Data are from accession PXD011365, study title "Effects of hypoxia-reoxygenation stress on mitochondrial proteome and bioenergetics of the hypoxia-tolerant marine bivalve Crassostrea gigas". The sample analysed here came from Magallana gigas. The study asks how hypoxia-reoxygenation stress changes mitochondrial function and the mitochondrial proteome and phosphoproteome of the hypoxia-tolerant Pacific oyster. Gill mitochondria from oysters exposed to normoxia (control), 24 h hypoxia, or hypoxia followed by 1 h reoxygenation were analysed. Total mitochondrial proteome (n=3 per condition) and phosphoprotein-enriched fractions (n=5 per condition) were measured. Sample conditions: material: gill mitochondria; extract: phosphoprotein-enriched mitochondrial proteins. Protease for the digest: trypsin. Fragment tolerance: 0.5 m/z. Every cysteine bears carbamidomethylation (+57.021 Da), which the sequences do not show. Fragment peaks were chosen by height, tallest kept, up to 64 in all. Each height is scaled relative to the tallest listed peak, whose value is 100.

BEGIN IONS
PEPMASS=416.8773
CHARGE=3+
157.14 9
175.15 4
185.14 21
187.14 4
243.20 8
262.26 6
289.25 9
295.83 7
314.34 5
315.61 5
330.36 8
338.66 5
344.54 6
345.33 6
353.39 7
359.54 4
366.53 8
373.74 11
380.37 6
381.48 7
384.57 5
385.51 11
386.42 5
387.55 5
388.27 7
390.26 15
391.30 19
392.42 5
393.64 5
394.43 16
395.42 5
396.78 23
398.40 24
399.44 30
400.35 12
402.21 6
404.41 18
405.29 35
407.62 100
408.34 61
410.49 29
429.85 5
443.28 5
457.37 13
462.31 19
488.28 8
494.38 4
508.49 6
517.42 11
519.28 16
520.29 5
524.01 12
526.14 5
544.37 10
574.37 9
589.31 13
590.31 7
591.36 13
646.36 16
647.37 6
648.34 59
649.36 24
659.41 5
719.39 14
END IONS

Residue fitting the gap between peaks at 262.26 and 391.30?
For a gap of 129.04, the match is glutamate (E), with residue mass 129.04.

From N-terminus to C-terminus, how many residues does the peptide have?
It has 11 residues.

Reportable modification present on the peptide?
No modifications to list.

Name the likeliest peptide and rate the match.
SKQLSDQAESR
Confidence in the match: 99%

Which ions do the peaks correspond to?
396.78 y7^2 | 391.30 y3 | 462.31 y4 | 394.43 b7^2 | 457.37 b4 | 385.51 b7-H2O^2 | 517.42 y9^2 | 544.37 b5 | 157.14 y1-H2O | 330.36 b6^2 | 353.39 y6^2 | 295.83 y5^2 | 262.26 y2 | 429.85 b8^2 | 659.41 b6 | 392.42 y3 iso1 | 494.38 b9^2 | 175.15 y1